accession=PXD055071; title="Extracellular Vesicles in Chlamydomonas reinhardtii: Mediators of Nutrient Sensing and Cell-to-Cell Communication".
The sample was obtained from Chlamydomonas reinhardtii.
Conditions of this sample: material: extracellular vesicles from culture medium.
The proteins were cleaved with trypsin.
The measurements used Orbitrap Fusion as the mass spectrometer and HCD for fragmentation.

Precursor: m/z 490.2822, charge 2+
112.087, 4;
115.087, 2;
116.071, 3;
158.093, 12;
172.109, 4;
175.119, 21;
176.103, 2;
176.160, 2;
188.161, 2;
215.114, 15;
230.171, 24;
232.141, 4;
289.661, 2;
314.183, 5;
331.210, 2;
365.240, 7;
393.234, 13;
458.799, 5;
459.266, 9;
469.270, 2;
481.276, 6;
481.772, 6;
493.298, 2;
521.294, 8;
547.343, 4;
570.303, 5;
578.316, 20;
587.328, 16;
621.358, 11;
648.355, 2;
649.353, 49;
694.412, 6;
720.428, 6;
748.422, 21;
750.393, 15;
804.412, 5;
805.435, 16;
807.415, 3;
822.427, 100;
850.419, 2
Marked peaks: y1 +R at 175.12; y2 +G at 232.14; y3 +V at 331.21; y5 +GA at 459.27; y6 +Q at 587.33; b1 +[TMT6plex]-Y at 393.23; b2 +Q at 521.29; b3 +G at 578.32; b4 +A at 649.35; b5 +V at 748.42; y1-NH3 at 158.09; y2-NH3 at 215.11; y3-NH3 at 314.18; y6-NH3 at 570.30; a1 at 365.24; a2 at 493.30; a4 at 621.36; a5 at 720.43; prec-H2O(2+) at 481.28; prec-NH3(2+) at 481.77; immonium R-NH3 at 112.09; tag ion at 230.17
Peptide call: [TMT6plex]-YQGAVGR (99%)
Formula: C40[13C]4H71N12[15N]O12; Calculated monoisotopic mass: 978.5450 Da; Matched intensity: 60%; Backbone bonds with an ion: 6 of 6; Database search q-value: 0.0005; From protein: Uncharacterized protein (CHLRE_13g568900v5, A8HS59)